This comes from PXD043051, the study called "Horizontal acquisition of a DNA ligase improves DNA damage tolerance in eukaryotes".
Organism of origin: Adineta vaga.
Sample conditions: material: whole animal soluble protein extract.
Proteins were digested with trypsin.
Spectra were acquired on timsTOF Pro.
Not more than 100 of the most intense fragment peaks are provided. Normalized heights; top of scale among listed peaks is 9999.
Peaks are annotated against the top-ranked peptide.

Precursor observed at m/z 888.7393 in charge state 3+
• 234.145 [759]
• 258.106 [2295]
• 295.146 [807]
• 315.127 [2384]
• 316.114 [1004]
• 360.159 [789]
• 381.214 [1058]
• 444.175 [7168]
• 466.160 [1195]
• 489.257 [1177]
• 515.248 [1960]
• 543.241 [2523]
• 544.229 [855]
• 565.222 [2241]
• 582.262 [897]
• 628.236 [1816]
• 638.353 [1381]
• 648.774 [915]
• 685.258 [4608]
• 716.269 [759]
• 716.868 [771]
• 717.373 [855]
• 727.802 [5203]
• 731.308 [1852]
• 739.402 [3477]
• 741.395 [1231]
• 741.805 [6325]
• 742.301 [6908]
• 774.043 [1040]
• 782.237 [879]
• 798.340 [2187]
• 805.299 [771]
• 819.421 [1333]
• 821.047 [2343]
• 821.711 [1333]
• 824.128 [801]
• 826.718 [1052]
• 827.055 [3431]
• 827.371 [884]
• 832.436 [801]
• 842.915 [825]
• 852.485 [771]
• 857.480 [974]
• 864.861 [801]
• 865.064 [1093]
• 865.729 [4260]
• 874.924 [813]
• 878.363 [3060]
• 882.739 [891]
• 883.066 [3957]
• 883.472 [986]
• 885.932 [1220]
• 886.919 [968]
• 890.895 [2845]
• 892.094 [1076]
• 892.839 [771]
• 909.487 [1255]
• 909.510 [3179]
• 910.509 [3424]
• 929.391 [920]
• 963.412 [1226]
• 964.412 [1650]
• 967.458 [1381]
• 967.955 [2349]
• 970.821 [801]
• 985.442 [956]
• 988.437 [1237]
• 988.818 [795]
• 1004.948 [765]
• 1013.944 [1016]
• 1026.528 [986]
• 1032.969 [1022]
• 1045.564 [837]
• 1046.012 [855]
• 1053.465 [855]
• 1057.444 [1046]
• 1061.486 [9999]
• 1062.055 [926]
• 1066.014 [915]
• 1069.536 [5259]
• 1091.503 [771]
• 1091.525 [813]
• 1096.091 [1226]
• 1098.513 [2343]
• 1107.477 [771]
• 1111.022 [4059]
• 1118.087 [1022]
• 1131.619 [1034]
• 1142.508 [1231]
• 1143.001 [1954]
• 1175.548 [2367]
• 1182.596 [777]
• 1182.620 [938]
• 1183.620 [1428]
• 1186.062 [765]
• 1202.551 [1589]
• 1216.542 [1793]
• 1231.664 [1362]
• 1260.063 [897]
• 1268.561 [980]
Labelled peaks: 1061.486 (y19++) | 444.175 (b4) | 742.301 (b13++ isotope) | 741.805 (b13++) | 1069.536 (y10) | 685.258 (b12++) | 1111.022 (y20++) | 883.066 (precursor-NH3+++) | 739.402 (y7) | 910.509 (y9 isotope) | 909.510 (y9) | 878.363 (b15++) | 543.241 (b5) | 315.127 (b3) | 1175.548 (y21++) | 967.955 (y17++ isotope) | 798.340 (b14++) | 515.248 (a5) | 1143.001 (b21++ isotope) | 731.308 (b7) | 628.236 (b11++) | 638.353 (y6) | 967.458 (y17++) | 1142.508 (b21++) | 963.412 (b17++) | 885.932 (y16++) | 865.064 (y23+++) | 381.214 (y3) | 826.718 (y22+++) | 1057.444 (b19++) | 1032.969 (y18++) | 1013.944 (b18++) | 1182.620 (y11) | 582.262 (b6-H2O) | 882.739 (precursor-H2O+++) | 852.485 (y8) | 1004.948 (b18-H2O++) | 234.145 (y2)
Best candidate: ADQEVGMYSHDNIIC[Carbamidomethyl]GITSVAFSK + a sodium ion in place of a proton (+21.982 Da) (site open)
Estimated confidence: 0.90
Measured neutral mass: 2663.196 Da